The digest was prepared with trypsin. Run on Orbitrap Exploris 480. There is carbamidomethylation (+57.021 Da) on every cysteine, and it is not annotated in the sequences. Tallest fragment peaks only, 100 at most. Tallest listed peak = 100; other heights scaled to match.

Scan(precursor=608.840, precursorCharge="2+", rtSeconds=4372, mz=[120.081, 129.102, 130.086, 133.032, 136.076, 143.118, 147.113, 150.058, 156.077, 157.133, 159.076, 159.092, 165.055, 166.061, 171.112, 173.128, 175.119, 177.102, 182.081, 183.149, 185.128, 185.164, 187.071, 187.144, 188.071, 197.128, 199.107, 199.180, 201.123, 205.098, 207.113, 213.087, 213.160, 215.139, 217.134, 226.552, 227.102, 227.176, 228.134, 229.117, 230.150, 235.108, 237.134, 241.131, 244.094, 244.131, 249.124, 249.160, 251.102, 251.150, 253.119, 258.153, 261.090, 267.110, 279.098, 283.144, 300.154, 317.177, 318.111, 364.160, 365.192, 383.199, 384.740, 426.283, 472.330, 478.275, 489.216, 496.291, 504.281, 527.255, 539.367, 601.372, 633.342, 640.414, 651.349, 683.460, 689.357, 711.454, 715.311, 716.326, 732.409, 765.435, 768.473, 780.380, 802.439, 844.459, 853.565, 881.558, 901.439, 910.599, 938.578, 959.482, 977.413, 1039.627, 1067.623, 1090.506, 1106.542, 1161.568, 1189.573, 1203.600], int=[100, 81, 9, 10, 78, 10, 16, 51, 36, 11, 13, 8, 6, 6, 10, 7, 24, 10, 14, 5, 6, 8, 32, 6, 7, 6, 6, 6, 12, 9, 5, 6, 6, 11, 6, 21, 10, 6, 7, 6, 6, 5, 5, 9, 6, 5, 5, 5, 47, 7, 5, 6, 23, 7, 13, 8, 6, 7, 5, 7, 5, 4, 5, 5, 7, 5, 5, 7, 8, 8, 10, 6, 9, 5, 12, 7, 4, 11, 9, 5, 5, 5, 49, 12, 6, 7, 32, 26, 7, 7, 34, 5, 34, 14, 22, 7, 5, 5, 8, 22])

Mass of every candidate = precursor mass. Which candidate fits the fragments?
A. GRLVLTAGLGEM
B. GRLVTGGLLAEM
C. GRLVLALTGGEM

Option A. Matched b and y ions per candidate: 11 for A, 5 for B and 7 for C.

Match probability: 99%
Annotation:
mz,ion
150.06,y1
261.09,y2-H2O
279.10,y2
318.11,y3-H2O
384.74,b8 2+
426.28,b4
539.37,b5
640.41,b6
683.46,a7
711.45,b7
768.47,b8
853.57,a9
881.56,b9
938.58,b10
1039.63,a11
1067.62,b11